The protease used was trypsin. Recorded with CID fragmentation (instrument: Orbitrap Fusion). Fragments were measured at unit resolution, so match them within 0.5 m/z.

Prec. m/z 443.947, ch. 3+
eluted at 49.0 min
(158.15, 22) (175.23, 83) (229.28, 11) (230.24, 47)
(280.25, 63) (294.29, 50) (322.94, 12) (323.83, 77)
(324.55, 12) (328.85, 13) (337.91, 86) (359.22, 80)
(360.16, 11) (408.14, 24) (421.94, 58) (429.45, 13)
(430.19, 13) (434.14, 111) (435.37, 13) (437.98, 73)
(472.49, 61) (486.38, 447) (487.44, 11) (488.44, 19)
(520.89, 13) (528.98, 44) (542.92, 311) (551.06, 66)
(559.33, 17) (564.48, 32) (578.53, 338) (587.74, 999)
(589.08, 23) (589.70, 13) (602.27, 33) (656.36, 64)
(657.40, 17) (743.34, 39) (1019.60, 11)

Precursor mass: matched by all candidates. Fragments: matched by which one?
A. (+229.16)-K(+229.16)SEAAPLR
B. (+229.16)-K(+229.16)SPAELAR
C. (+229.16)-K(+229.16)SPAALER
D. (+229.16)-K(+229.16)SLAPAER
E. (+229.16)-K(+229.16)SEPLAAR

The answer is (+229.16)-K(+229.16)SPAELAR, option B.

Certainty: 99%
Peak labels: y(1)-NH3 158.15 | y(1) 175.23 | y(5)++ 280.25 | b(1)++ 294.29 | b(2)++ 337.91 | y(3) 359.22 | y(3) isotope 360.16 | b(4)++ 421.94 | b(5)++ 486.38 | b(6)++ 542.92 | b(7)++ 578.53 | b(1) 587.74 | y(6) 656.36 | y(6) isotope 657.40 | y(7) 743.34